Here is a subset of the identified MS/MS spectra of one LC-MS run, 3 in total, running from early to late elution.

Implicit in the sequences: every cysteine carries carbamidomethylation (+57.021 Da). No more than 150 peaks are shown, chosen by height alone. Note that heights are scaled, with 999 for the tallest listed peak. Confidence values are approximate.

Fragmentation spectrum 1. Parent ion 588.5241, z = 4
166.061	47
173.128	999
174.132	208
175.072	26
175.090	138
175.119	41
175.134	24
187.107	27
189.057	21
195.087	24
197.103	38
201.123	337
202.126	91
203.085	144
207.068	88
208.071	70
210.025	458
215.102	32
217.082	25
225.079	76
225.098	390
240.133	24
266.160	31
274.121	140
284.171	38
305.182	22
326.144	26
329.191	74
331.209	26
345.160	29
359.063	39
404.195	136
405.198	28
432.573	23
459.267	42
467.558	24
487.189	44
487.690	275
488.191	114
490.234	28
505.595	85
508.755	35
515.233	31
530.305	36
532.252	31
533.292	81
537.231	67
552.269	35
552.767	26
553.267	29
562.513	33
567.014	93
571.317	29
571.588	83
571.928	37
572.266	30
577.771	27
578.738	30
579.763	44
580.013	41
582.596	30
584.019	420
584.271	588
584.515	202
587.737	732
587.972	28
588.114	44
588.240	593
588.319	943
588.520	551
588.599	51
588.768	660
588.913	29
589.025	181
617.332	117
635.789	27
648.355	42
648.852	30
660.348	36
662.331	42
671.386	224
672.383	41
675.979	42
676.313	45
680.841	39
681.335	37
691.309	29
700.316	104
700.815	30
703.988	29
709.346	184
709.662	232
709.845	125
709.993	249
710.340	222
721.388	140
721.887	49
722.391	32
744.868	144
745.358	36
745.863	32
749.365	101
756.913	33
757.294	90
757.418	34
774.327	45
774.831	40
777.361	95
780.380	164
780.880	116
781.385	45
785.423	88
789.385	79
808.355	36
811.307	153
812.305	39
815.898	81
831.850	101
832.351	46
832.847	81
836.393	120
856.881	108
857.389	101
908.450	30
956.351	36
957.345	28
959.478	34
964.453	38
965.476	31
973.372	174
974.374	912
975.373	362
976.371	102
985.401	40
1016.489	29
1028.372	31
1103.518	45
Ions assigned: 404.195 = y3, 532.252 = y4, 660.348 = y5, 789.385 = y6, 808.355 = y12^2+, 856.881 = y13^2+, 571.588 = y13^3+, 675.979 = y16^3+, 709.662 = y17^3+, 225.098 = b2, 326.144 = b3, 490.234 = b9^2+, 635.789 = b11^2+, 700.316 = b12^2+, 515.233 = y4-NH3, 691.309 = b12-H2O^2+, 197.103 = a2, 584.019 = parent-H2O^4+, 584.271 = parent-NH3^4+, 588.520 = parent^4+, 405.198 = y3 iso1, 571.928 = y13^3+ iso1, 572.266 = y13^3+ iso2, 588.768 = parent^4+ iso1, 589.025 = parent^4+ iso2, 676.313 = y16^3+ iso1, 700.815 = b12^2+ iso1, 709.993 = y17^3+ iso1, 857.389 = y13^2+ iso1
Candidates, best first:
1. SHTGQKPNEYQEYEKQPCK (high)

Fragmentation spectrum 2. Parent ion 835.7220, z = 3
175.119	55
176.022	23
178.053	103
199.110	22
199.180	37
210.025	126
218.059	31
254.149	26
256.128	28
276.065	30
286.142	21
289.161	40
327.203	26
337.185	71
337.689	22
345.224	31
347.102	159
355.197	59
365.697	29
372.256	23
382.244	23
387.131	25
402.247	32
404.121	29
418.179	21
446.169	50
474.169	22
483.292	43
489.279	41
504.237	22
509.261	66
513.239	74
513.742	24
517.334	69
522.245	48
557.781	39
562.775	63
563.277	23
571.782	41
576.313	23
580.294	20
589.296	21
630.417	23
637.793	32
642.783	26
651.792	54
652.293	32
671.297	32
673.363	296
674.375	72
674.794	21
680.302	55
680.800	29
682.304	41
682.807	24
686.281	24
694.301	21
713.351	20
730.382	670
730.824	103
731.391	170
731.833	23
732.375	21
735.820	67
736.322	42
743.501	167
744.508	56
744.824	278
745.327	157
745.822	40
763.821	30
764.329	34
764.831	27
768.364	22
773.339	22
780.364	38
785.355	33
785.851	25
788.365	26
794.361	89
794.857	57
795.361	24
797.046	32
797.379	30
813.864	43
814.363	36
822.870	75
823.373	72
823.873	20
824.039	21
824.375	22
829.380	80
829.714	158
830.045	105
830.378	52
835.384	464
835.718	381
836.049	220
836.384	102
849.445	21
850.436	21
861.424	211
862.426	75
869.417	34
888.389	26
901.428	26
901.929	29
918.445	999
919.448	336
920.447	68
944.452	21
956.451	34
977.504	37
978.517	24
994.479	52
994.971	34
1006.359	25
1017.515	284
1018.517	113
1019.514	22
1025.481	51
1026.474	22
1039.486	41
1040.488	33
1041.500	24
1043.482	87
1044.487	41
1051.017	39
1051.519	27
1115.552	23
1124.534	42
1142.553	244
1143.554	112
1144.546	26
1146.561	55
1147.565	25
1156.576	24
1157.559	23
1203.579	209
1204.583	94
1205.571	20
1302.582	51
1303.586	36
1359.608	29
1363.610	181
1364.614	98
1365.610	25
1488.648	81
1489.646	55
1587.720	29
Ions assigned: 175.119 = y1, 289.161 = y2, 402.247 = y3, 489.279 = y4, 576.313 = y5, 673.363 = y6, 337.185 = y6^2+, 730.382 = y7, 365.697 = y7^2+, 861.424 = y8, 918.445 = y9, 1017.515 = y10, 509.261 = y10^2+, 1146.561 = y11, 1203.579 = y12, 1363.610 = y13, 682.304 = y13^2+, 199.110 = b2, 256.128 = b3, 355.197 = b4, 483.292 = b5, 869.417 = b8, 956.451 = b9, 1043.482 = b10, 522.245 = b10^2+, 1142.553 = b11, 571.782 = b11^2+, 1302.582 = b12, 651.792 = b12^2+, 1359.608 = b13, 680.302 = b13^2+, 1488.648 = b14, 744.824 = b14^2+, 1587.720 = b15, 794.361 = b15^2+, 822.870 = b16^2+, 888.389 = b17^2+, 713.351 = y7-NH3, 901.428 = y9-NH3, 1025.481 = b10-H2O, 513.239 = b10-H2O^2+, 1124.534 = b11-H2O, 562.775 = b11-H2O^2+, 642.783 = b12-H2O^2+, 671.297 = b13-H2O^2+, 735.820 = b14-H2O^2+, 785.355 = b15-H2O^2+, 813.864 = b16-H2O^2+, 327.203 = a4, 829.714 = parent-H2O^3+, 835.718 = parent^3+, 218.059 = int. CG, 254.149 = int. PGV, 286.142 = int. GEV, 347.102 = int. CGE, 382.244 = int. PGVK, 387.131 = int. PCE, 446.169 = int. VCGE, 474.169 = int. PCES, 337.689 = y6^2+ iso1, 513.742 = b10-H2O^2+ iso1, 563.277 = b11-H2O^2+ iso1, 652.293 = b12^2+ iso1, 680.800 = b13^2+ iso1, 682.807 = y13^2+ iso1, 731.391 = y7 iso1, 736.322 = b14-H2O^2+ iso1, 745.327 = b14^2+ iso1, 745.822 = b14^2+ iso2, 785.851 = b15-H2O^2+ iso1, 794.857 = b15^2+ iso1, 795.361 = b15^2+ iso2, 814.363 = b16-H2O^2+ iso1, 823.373 = b16^2+ iso1, 823.873 = b16^2+ iso2, 824.375 = b16^2+ iso3, 830.045 = parent-H2O^3+ iso1, 830.378 = parent-H2O^3+ iso2, 836.049 = parent^3+ iso1, 836.384 = parent^3+ iso2, 862.426 = y8 iso1, 919.448 = y9 iso1, 920.447 = y9 iso2, 1018.517 = y10 iso1, 1019.514 = y10 iso2, 1044.487 = b10 iso1, 1143.554 = b11 iso1, 1147.565 = y11 iso1, 1204.583 = y12 iso1, 1303.586 = b12 iso1, 1364.614 = y13 iso1, 1365.610 = y13 iso2, 1489.646 = b14 iso1
Candidates, best first:
1. TPGVKPCESSVCGEVGMGPSSLNR (high)

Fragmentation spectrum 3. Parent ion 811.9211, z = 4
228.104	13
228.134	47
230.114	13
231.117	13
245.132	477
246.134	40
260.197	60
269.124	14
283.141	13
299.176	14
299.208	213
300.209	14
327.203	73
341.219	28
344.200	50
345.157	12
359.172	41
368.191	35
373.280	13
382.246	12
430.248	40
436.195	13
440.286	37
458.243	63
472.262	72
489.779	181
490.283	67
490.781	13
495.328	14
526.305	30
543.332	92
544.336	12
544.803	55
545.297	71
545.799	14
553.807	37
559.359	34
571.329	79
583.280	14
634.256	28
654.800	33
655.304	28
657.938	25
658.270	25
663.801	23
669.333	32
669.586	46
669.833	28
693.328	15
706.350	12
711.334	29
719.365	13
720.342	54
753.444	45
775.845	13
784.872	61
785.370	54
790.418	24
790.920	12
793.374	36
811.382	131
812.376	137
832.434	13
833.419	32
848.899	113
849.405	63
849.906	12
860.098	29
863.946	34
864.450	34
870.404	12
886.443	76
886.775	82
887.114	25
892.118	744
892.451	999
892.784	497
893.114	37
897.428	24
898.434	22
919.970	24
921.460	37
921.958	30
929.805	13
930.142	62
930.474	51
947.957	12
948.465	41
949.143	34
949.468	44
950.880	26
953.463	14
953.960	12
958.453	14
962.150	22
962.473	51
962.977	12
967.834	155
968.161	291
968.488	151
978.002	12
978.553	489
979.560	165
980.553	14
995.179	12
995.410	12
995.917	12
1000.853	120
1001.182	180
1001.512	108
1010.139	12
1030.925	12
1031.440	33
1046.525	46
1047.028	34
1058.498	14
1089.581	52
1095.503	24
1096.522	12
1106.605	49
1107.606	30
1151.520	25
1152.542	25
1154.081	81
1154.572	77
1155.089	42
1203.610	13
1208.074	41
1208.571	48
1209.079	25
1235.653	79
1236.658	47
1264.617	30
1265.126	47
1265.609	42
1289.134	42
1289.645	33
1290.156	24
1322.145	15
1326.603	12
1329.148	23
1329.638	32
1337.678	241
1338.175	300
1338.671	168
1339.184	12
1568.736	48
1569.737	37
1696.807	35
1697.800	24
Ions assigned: 260.197 = y2, 373.280 = y3, 559.359 = y4, 753.444 = y6, 978.553 = y8, 489.779 = y8^2+, 1106.605 = y9, 553.807 = y9^2+, 1235.653 = y10, 790.418 = y14^2+, 863.946 = y15^2+, 921.460 = y16^2+, 978.002 = y17^2+, 1046.525 = y18^2+, 1154.081 = y20^2+, 1203.610 = y21^2+, 1289.134 = y23^2+, 1337.678 = y24^2+, 892.118 = y24^3+, 929.805 = y25^3+, 967.834 = y27^3+, 1000.853 = y28^3+, 245.132 = b2, 344.200 = b3, 458.243 = b5, 571.329 = b6, 833.419 = b16^2+, 1089.581 = y9-NH3, 545.297 = y9-NH3^2+, 1329.148 = y24-NH3^2+, 430.248 = a5, 543.332 = a6, 228.134 = int. GGL, 231.117 = int. MV, 269.124 = int. PGN, 283.141 = int. PQG, 327.203 = int. VGGL, 345.157 = int. MVGG, 368.191 = int. PGNV, 583.280 = int. PGNVSQ, 719.365 = int. PQGHWI, 246.134 = b2 iso1, 490.283 = y8^2+ iso1, 490.781 = y8^2+ iso2, 544.336 = a6 iso1, 545.799 = y9-NH3^2+ iso1, 790.920 = y14^2+ iso1, 864.450 = y15^2+ iso1, 892.451 = y24^3+ iso1, 892.784 = y24^3+ iso2, 893.114 = y24^3+ iso3, 921.958 = y16^2+ iso1, 968.161 = y27^3+ iso1, 968.488 = y27^3+ iso2, 979.560 = y8 iso1, 1001.182 = y28^3+ iso1, 1001.512 = y28^3+ iso2, 1047.028 = y18^2+ iso1, 1107.606 = y9 iso1, 1236.658 = y10 iso1, 1289.645 = y23^2+ iso1, 1290.156 = y23^2+ iso2, 1329.638 = y24-NH3^2+ iso1, 1338.175 = y24^2+ iso1, 1338.671 = y24^2+ iso2, 1339.184 = y24^2+ iso3
Candidates, best first:
1. LMVGGLPGNVSQHLDFGSSLEQPQGHWIIK (high)

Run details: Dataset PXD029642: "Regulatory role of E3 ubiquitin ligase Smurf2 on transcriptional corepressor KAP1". The sample material stems from Homo sapiens. Proteins were digested with trypsin. Spectra were recorded on Q Exactive using HCD fragmentation.